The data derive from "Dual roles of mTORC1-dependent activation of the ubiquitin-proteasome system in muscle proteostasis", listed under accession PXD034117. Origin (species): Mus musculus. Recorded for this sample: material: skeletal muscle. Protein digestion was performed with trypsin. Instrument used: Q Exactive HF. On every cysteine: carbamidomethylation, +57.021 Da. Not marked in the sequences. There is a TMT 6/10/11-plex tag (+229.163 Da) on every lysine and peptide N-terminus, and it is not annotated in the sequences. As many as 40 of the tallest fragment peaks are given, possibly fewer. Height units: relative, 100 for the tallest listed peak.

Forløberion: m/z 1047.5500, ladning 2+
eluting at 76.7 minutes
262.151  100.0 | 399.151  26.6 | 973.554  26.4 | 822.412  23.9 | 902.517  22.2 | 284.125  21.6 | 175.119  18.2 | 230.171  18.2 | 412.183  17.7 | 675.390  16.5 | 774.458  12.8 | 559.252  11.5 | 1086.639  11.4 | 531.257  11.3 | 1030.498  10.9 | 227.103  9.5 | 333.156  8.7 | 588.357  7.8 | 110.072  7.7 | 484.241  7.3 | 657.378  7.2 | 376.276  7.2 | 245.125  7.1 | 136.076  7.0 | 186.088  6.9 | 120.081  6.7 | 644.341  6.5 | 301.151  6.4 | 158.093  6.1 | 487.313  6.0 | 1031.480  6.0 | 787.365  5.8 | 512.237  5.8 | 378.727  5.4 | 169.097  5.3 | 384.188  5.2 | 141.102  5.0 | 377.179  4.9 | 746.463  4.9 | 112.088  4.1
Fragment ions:
- 487.31: b3
- 588.36: b4
- 675.39: b5
- 774.46: b6
- 902.52: b7
- 973.55: b8
- 1086.64: b9
- 657.38: b5-H2O
- 746.46: a6
- 284.13: int PAD
- 399.15: int PADD
- 512.24: int PADDL
- 136.08: imm Y
- 230.17: intact tag
Likeliest peptide: GSITSVQAIYVPADDLTD, probability 90%
Modifications: only the fixed ones
Molecular formula: C89[13C]4H149N20[15N]O33
Calculated mass: 2093.0731 Da
Precursor error: +5.9 ppm
Share of listed intensity explained: 38%
Cleavages seen: 7 of 17
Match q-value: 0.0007
Protein: ATP synthase F(1) complex catalytic subunit beta, mitochondrial (Atp5f1b, P56480)
Residues: 352-369
Precursor neutral mass: 2093.085 Da
Specificity: one end was not made by the enzyme
Stretches of unproven order: G1-I3, Y10-D18